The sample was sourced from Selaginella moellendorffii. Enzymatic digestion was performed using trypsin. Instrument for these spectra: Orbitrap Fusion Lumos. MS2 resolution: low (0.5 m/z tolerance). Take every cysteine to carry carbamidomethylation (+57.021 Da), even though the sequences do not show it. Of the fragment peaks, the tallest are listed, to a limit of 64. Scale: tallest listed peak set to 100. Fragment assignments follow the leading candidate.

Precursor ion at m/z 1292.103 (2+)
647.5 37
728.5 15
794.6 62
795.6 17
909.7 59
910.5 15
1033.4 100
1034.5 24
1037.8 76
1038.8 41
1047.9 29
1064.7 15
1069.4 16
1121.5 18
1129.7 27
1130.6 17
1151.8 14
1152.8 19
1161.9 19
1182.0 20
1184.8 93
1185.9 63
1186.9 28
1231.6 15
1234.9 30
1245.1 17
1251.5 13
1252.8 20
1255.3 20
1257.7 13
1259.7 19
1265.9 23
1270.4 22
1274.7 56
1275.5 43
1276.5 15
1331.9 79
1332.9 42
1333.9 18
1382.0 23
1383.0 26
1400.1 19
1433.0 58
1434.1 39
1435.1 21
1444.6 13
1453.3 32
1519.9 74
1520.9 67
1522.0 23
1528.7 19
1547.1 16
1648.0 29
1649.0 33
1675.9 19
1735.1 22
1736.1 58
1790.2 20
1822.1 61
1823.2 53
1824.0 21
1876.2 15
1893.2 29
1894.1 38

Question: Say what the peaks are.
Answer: 647.5 -> y6 | 794.6 -> y7 +F | 909.7 -> y8 +D | 1037.8 -> y9 +Q | 1184.8 -> y10 +F | 1331.9 -> y11 +F | 1433.0 -> y12 +T | 1519.9 -> y13 +S | 1648.0 -> y14 +Q | 1735.1 -> y15 +S | 1822.1 -> y16 +S | 1893.2 -> y17 +A | 1064.7 -> b10 | 1151.8 -> b11 +S | 1252.8 -> b12 +T | 1400.1 -> b13 +F | 1547.1 -> b14 +F | 1790.2 -> b16 +QD | 1047.9 -> b10-NH3 | 1382.0 -> b13-H2O | 795.6 -> y7 isotope | 910.5 -> y8 isotope | 1038.8 -> y9 isotope | 1185.9 -> y10 isotope | 1332.9 -> y11 isotope | 1434.1 -> y12 isotope | 1520.9 -> y13 isotope | 1649.0 -> y14 isotope | 1823.2 -> y16 isotope | 1894.1 -> y17 isotope

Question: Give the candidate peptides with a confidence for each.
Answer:
1. NLVNSYASSQSTFFQDFGNAMVR (0.99)

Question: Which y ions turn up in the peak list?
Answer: y6, y7, y8, y9, y10, y11, y12, y13, y14, y15, y16 and y17.